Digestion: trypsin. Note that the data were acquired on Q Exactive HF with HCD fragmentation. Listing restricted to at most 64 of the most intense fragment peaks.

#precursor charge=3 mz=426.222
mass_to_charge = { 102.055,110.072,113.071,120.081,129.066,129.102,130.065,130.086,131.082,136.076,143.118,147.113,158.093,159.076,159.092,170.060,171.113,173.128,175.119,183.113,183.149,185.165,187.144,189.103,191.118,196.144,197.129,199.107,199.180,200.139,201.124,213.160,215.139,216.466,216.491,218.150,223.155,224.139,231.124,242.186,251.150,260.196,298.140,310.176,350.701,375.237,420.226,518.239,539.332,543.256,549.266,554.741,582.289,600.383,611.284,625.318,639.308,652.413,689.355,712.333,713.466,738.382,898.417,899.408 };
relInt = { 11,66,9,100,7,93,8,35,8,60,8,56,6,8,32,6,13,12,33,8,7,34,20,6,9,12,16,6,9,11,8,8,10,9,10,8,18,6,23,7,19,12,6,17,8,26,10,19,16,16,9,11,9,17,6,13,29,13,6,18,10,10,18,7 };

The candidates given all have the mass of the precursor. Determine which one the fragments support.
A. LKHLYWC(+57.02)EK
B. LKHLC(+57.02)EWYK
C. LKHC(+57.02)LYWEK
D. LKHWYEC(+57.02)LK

Select D (LKHWYEC(+57.02)LK). How many b and y ions does each candidate match? 5 for A, 6 for B, 6 for C and 9 for D.

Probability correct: 99%
Peak annotations: 147.113 is y1, 260.196 is y2, 420.226 is y3, 549.266 is y4, 712.333 is y5, 898.417 is y6, 518.239 is y7^2, 582.289 is y8^2, 242.186 is b2, 129.102 is y1-H2O, 130.086 is y1-NH3, 102.055 is imm(E), 110.072 is imm(H), 136.076 is imm(Y), 159.092 is imm(W)